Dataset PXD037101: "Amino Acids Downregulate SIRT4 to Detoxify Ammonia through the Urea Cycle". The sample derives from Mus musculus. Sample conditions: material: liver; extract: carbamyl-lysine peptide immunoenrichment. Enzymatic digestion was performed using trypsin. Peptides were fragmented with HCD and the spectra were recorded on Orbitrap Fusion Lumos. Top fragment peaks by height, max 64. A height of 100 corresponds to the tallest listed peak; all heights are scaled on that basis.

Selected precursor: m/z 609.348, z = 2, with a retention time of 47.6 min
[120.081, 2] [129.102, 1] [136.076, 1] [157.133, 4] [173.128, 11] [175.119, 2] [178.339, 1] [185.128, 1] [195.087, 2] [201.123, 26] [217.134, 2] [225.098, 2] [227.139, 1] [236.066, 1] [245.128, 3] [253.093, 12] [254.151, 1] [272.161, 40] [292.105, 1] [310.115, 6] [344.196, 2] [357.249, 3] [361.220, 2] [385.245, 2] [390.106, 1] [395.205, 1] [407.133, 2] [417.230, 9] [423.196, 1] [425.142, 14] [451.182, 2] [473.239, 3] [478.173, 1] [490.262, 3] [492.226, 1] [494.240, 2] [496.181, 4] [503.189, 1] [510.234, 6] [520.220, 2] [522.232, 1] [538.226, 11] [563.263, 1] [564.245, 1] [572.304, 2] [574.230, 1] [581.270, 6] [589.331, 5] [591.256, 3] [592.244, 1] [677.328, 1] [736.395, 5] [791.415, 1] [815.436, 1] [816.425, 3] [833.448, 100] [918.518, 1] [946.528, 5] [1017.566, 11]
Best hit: SLAIPFVEVSR 99%
Protein's organism: Mus musculus; Residues whose order the peaks leave open: S1-L2, V9-S10
Explained peaks:
120.081,F immonium
157.133,int. LA-CO
173.128,a2
175.119,y1
185.128,int. LA
201.123,b2
245.128,y2-NH3
254.151,b3-H2O
272.161,b3
344.196,y3-NH3
357.249,a4
361.220,y3
385.245,b4
417.230,y7²⁺
473.239,y4-NH3
490.262,y4
572.304,y5-NH3
589.331,y5
736.395,y6
815.436,y7-H2O
816.425,y7-NH3
833.448,y7
946.528,y8
1017.566,y9